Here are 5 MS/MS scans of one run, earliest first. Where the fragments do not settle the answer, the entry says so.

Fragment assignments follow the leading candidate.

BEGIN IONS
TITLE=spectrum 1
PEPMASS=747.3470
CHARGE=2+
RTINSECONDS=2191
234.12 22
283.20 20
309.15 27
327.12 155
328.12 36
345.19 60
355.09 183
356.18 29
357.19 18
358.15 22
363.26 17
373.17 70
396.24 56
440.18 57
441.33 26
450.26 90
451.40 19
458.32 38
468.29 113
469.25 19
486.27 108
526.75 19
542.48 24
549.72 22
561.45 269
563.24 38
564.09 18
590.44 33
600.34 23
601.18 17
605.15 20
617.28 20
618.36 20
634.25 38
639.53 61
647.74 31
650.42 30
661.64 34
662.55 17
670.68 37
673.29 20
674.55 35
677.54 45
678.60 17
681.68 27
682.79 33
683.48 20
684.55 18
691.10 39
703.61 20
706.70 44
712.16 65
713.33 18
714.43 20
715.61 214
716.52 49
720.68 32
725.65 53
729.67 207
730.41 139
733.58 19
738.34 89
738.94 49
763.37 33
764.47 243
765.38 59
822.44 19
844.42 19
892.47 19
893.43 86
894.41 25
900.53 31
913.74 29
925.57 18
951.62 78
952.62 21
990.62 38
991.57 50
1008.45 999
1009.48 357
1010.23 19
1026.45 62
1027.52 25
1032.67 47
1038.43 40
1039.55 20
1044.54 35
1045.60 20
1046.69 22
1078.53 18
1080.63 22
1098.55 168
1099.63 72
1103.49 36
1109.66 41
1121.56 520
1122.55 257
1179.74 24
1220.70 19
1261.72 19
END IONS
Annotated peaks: 234.12 [y2 +SK], 450.26 [y4 +SE], 563.24 [y5 +L], 764.47 [y7 +SN], 893.43 [y8 +E], 1008.45 [y9 +N[Deamidated]], 1121.56 [y10 +I], 561.45 [y10(2+)], 373.17 [b4], 486.27 [b5 +I], 730.41 [b7 +N[Deamidated]E], 1044.54 [b10 +SNL], 355.09 [b4-18], 468.29 [b5-18], 1026.45 [b10-18], 458.32 [a5], 738.34 [precursor-18(2+)], 451.40 [y4 iso1], 469.25 [b5-18 iso1], 564.09 [y5 iso1], 765.38 [y7 iso1], 894.41 [y8 iso1], 1009.48 [y9 iso1], 1045.60 [b10 iso1], 1122.55 [y10 iso1]
Call: ESGVIN[Deamidated]ESNLSESK [0.95]
Cleavages seen: 7 of 13
Observed mass: 1492.679 Da

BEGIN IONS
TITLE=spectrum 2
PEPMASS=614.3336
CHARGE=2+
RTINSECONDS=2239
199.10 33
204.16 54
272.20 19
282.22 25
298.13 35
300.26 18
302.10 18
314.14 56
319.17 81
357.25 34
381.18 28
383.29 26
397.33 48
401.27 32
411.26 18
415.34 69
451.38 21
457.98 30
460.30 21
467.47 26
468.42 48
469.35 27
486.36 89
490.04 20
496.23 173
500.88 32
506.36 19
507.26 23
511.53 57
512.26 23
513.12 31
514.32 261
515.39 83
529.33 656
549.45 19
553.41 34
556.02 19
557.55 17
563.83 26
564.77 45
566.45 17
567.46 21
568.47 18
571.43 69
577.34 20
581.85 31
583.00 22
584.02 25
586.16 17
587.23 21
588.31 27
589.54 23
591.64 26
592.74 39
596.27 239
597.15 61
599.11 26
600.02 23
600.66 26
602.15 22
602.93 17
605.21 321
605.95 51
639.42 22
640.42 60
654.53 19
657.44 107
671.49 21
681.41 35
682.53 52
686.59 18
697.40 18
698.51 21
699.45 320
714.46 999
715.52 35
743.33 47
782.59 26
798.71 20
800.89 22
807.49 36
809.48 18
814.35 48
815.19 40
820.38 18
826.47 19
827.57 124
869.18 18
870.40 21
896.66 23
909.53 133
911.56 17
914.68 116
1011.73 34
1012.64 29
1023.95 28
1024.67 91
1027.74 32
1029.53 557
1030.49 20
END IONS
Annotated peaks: 204.16 [y2 +GK], 319.17 [y3 +D], 529.33 [y5 +PI], 657.44 [y6 +Q], 714.46 [y7 +G], 827.57 [y8 +L], 914.68 [y9 +S], 1029.53 [y10 +N[Deamidated]], 199.10 [b2 +VV], 314.14 [b3 +N[Deamidated]], 401.27 [b4 +S], 514.32 [b5 +L], 571.43 [b6 +G], 699.45 [b7 +Q], 909.53 [b9 +PI], 1024.67 [b10 +D], 639.42 [y6-18], 640.42 [y6-17], 383.29 [b4-18], 496.23 [b5-18], 553.41 [b6-18], 681.41 [b7-18], 486.36 [a5], 605.21 [precursor-18(2+)], 515.39 [b5 iso1], 715.52 [y7 iso1], 1030.49 [y10 iso1]
Call: VVN[Deamidated]SLGQPIDGK [0.99]
Cleavages seen: 8 of 11
Observed mass: 1226.653 Da

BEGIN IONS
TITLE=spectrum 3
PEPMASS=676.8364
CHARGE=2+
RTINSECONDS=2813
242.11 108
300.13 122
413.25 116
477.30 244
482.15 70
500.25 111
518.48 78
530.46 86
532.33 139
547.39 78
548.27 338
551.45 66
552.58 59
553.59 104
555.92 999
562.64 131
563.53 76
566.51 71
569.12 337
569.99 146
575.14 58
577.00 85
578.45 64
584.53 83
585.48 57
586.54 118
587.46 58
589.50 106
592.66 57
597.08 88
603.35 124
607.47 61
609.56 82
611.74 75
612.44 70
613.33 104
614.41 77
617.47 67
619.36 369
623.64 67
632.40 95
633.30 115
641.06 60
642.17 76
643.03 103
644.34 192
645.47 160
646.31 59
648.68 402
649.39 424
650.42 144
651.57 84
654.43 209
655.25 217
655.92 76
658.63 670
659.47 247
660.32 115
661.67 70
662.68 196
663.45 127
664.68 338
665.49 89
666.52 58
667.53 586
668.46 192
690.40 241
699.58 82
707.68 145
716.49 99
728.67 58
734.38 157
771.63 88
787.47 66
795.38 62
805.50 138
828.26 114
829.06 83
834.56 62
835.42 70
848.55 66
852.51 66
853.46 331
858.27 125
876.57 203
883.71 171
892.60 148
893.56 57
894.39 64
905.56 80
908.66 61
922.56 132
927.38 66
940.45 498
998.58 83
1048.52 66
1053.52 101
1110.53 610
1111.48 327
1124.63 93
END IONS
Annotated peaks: 477.30 [y5], 548.27 [y6 +A], 619.36 [y7 +A], 690.40 [y8 +A], 853.46 [y9 +Y], 940.45 [y10 +S], 1053.52 [y11 +L], 1124.63 [y12 +A], 300.13 [b3 +DIA], 413.25 [b4 +L], 500.25 [b5 +S], 734.38 [b7 +YA], 805.50 [b8 +A], 876.57 [b9 +A], 1048.52 [b11 +N[Deamidated]G], 835.42 [y9-18], 716.49 [b7-18], 787.47 [b8-18], 667.53 [precursor-18(2+)]
Call: DIALSYAAAN[Deamidated]GGTK [0.95]
Cleavages seen: 9 of 13
Observed mass: 1351.658 Da

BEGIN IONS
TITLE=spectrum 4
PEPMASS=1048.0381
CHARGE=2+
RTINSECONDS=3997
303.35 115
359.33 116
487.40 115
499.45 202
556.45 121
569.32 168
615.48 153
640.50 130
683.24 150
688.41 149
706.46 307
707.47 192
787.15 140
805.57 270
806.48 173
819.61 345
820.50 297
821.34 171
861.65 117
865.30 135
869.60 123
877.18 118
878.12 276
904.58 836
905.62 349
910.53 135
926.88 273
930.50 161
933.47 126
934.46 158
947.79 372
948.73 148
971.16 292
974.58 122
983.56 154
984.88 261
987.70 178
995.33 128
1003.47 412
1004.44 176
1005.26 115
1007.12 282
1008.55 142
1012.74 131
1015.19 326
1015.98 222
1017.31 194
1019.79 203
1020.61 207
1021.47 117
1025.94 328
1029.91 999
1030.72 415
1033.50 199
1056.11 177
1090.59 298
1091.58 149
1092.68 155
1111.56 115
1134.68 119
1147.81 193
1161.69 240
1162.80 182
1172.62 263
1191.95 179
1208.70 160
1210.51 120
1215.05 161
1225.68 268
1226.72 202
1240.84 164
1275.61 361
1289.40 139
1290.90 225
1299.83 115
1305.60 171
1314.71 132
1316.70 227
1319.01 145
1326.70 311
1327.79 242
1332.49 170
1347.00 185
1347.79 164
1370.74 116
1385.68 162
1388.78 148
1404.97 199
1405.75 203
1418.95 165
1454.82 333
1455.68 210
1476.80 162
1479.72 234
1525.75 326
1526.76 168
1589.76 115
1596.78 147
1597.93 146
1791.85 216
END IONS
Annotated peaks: 303.35 [y3 +GAR], 487.40 [y5 +LA], 615.48 [y6 +Q], 1326.70 [y12], 1454.82 [y13 +Q], 1525.75 [y14 +A], 1596.78 [y15 +A], 569.32 [b6], 640.50 [b7 +A], 1316.70 [b13], 1479.72 [b14 +Y], 1791.85 [b17 +QLA], 1589.76 [b15-18], 1327.79 [y12 iso1], 1455.68 [y13 iso1], 1526.76 [y14 iso1], 1597.93 [y15 iso1]
Call: ALEALAAQADYQAYQLAGAR isolated at M+1 [0.60]; else ALEALAAQADYQSFQLAGAR isolated at M+1 [0.10]
Observed mass: 2094.062 Da (M+1 peak)

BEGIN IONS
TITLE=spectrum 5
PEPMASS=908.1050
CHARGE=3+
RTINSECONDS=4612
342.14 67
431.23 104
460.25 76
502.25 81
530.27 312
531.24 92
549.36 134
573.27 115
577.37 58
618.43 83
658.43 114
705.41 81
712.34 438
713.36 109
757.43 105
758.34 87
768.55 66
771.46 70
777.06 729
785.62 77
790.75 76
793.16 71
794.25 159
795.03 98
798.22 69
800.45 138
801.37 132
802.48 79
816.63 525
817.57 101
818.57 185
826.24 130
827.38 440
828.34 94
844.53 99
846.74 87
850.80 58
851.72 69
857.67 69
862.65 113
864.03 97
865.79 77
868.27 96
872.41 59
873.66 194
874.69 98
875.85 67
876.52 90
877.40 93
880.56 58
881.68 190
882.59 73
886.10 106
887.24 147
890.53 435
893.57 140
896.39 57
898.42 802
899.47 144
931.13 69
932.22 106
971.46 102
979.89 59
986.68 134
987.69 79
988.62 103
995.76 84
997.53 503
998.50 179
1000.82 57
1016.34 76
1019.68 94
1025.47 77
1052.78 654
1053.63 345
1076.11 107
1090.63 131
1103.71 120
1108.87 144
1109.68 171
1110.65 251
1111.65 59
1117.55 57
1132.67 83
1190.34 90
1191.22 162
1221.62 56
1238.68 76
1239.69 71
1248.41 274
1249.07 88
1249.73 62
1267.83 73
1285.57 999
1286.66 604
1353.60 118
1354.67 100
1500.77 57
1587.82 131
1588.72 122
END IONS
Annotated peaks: 658.43 [y6], 757.43 [y7 +V], 1019.68 [y9 +YV], 768.55 [y13(2+)], 816.63 [y14(2+) +P], 932.22 [y16(2+) +DD], 1052.78 [y18(2+) +NQ], 1109.68 [y19(2+) +L], 1191.22 [y20(2+) +Y], 342.14 [b3 +LLD], 618.43 [b5 +YL], 1090.63 [b9]
Call: LLDYLNQDDPN[Deamidated]TYHYVVSEPLGR [0.55]; else LLDYLN[Deamidated]QDDPNTYHYVVSEPLGR [0.15]; else LLDYLNQ[Deamidated]DDPNTYHYVVSEPLGR [0.10]; else LLDYLNQDDPNTYHYVVSEPLGR isolated at M+1 [0.05]
Observed mass: 2721.293 Da

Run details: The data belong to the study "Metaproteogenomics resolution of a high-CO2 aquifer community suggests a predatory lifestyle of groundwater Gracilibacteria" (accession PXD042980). Sample conditions: organism: groundwater microbial community; material: filtered groundwater biomass; setting: high-CO2 cold-water geyser groundwater; extract: SDS protein extract, in-gel tryptic digest. The proteins had been digested by trypsin. The spectra come from LTQ Orbitrap Elite, and fragmentation was by CID. Fragments were measured at unit resolution, so match them within 0.5 m/z.